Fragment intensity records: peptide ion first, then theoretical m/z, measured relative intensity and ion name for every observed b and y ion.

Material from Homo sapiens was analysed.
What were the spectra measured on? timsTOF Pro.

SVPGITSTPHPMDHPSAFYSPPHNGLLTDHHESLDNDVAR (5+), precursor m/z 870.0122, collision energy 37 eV
[246.156,712] <y2>
[341.182,431] <b4>
[345.224,921] <y3>
[454.266,269] <b5>
[574.294,814] <y5>
[578.273,652] <y10++>
[646.803,311] <y11++>
[689.321,353] <y6>
[729.346,676] <b14++>
[802.405,155] <y7>
[867.924,353] <y15++>
[889.437,999] <y8>
[953.456,790] <y17++>
[1018.480,383] <y9>
[1070.512,233] <y19++>
[1155.539,293] <y10>

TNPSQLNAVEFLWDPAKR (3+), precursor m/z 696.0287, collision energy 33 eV
[216.098,349] <b2>
[313.151,418] <b3>
[400.183,228] <b4>
[443.251,452] <y7++>
[471.304,487] <y4>
[516.785,43] <y8++>
[528.241,349] <b5>
[581.306,353] <y9++>
[586.331,233] <y5>
[641.325,47] <b6>
[666.359,478] <y11++>
[723.380,220] <y12++>
[772.410,448] <y6>
[779.922,258] <y13++>
[826.405,474] <b8>
[885.494,319] <y7>
[887.468,999] <y15++>
[935.994,310] <y16++>
[1032.562,495] <y8>
[1161.605,47] <y9>
[1260.674,194] <y10>

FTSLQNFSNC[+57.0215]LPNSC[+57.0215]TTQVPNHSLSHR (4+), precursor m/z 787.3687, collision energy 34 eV
[399.210,199] <y3>
[474.244,248] <y8++>
[577.298,344] <b5>
[599.326,261] <y5>
[688.855,222] <y12++>
[691.341,172] <b6>
[768.870,384] <y13++>
[838.409,76] <b7>
[850.428,175] <y7>
[869.408,245] <y15++>
[917.934,999] <y16++>
[925.441,255] <b8>
[947.481,185] <y8>
[1039.484,155] <b9>
[1046.549,311] <y9>
[1054.492,341] <y18++>
[1174.608,30] <y10>
[1285.585,172] <y22++>

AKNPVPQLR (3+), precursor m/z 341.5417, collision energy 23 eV
[255.655,383] <b5++>
[288.203,233] <y2>
[314.182,216] <b3>
[368.211,651] <b7++>
[411.235,299] <b4>
[412.243,304] <y7++>
[416.262,308] <y3>
[513.314,999] <y4>
[709.436,229] <y6>